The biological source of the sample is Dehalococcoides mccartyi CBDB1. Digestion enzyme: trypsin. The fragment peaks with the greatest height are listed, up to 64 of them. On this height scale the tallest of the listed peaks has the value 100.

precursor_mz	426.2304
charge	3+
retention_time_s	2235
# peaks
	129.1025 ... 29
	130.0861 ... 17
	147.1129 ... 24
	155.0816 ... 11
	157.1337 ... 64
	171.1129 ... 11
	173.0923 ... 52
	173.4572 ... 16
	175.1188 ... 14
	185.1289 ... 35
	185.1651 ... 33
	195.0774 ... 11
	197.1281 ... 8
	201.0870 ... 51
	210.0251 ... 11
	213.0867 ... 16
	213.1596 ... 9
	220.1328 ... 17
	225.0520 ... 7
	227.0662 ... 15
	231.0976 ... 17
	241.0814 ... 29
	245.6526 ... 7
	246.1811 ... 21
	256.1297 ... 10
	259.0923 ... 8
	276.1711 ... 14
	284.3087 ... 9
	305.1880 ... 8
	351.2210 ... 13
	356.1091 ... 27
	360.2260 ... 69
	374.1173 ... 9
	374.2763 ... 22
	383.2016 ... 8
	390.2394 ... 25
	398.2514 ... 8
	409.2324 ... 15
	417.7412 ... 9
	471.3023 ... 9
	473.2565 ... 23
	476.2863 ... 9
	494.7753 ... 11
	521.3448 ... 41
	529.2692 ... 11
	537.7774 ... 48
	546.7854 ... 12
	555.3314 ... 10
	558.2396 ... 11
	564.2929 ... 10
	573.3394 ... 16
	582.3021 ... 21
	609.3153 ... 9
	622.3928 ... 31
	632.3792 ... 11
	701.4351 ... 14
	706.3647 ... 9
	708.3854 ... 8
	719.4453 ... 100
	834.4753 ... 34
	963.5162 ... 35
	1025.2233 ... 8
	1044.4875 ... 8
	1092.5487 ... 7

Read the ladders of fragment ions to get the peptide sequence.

Precursor m/z = 426.2304, charge = 3+, neutral mass = 1275.669 Da.

y-ion ladder, read starting at the C-terminus, from H2O plus a proton (19.018):
y1 147.1129: +128.0951 = K
y2 246.1811: +99.0682 = V
y3 374.2763: +128.0952 = K
y4 521.3448: +147.0685 = F
y5 622.3928: +101.0480 = T
y6 719.4453: +97.0525 = P
y7 834.4753: +115.0300 = D
y8 963.5162: +129.0409 = E
y9 1092.5487: +129.0325 = E
The whole peptide (MH+) lies 184.13 above the last y ion, matching tentatively A + L/I, order unknown

Reading from the N-terminal end, the b series starts at a proton (1.007):
b2 185.1289: +184.1216 = tentatively A + L/I, order unknown
b? 558.2396: +373.1107 = a gap of unknown composition

Reading, N- to C-terminus: <184.1216>EEDPTFKVK (unresolved stretches are given as masses).

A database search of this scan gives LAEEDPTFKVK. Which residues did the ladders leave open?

184.1216 = LA (calculated 184.121)
Total: 1275.671 Da calculated, 1275.669 Da from the precursor.

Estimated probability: 0.99
Peak identities:
* 719.4453 = y6+
* 360.2260 = y6++
* 157.1337 = a2+
* 173.0923 = int. AE-CO
* 201.0870 = int. AE
* 537.7774 = y9-H2O++
* 521.3448 = y4+
* 963.5162 = y8+
* 185.1289 = b2+
* 834.4753 = y7+
* 622.3928 = y5+
* 241.0814 = int. EE-H2O
* 129.1025 = y1-H2O+
* 356.1091 = int. EED-H2O
* 147.1129 = y1+
* 473.2565 = y8-H2O++
* 374.2763 = y3+
* 582.3021 = y10++
* 246.1811 = y2+
* 231.0976 = int. EE-CO
* 130.0861 = y1-NH3+
* 213.0867 = int. DP
* 573.3394 = int. PTFKV
* 276.1711 = int. FK
* 701.4351 = y6-H2O+
* 351.2210 = y6-H2O++
* 546.7854 = y9++
* 558.2396 = b5+
* 417.7412 = y7++
* 476.2863 = int. TFKV
* 374.1173 = int. EED
* 259.0923 = int. EE
* 1092.5487 = y9+